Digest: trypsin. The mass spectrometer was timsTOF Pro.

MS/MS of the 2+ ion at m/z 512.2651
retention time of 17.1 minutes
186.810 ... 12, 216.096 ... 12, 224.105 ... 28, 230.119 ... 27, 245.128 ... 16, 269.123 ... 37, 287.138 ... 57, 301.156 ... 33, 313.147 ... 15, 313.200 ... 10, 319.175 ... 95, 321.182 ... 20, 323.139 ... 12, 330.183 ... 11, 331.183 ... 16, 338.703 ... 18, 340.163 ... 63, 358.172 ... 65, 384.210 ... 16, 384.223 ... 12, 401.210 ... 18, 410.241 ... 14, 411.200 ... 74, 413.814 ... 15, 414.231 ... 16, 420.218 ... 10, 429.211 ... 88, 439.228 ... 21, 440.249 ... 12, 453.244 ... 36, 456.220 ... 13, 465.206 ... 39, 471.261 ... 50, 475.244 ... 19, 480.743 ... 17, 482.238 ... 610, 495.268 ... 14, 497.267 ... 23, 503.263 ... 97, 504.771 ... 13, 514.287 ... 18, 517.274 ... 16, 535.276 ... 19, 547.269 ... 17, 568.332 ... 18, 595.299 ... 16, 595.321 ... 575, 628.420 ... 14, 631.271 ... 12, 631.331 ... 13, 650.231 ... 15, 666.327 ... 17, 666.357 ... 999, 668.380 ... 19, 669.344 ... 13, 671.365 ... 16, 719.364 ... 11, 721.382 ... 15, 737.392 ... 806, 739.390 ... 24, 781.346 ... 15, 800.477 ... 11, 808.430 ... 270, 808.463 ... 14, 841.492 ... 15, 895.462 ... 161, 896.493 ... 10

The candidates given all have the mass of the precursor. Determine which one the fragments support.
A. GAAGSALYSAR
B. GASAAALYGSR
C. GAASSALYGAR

B, namely GASAAALYGSR.

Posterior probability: 99%
What each peak is: 216.10 -> b(3), 245.13 -> y(2)-NH3, 269.12 -> b(4)-H2O, 287.14 -> b(4), 319.18 -> y(3), 340.16 -> b(5)-H2O, 358.17 -> b(5), 411.20 -> b(6)-H2O, 429.21 -> b(6), 439.23 -> y(9)-H2O²⁺, 465.21 -> y(4)-NH3, 475.24 -> y(10)-NH3²⁺, 482.24 -> y(4), 503.26 -> p-H2O²⁺, 595.32 -> y(5), 666.36 -> y(6), 737.39 -> y(7), 808.43 -> y(8), 895.46 -> y(9)